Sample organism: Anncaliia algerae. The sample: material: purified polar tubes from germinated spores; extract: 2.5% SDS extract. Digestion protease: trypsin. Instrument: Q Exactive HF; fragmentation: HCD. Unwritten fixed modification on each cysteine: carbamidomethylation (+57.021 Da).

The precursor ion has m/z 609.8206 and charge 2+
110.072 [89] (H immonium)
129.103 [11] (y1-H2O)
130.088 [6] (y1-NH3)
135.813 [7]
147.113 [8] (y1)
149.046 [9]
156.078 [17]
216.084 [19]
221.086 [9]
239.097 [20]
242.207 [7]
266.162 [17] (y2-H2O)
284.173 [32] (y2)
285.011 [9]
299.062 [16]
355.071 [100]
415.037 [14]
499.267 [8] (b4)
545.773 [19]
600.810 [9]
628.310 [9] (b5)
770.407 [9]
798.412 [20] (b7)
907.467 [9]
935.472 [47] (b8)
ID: IRNDEVAHHK, probability 0.99
Modified residues: none | Elemental formula: C51H83N19O16 | Monoisotopic mass: 1217.6265 Da | Mass error: +0.1 ppm | Share of listed intensity explained: 47% | Bond coverage: 5 of 9 | Protein match: Uncharacterized protein (H312_00432, A0A059F4P1) | Taxon: Anncaliia algerae | Order not fixed by the main ion series: I1-D4, V6-A7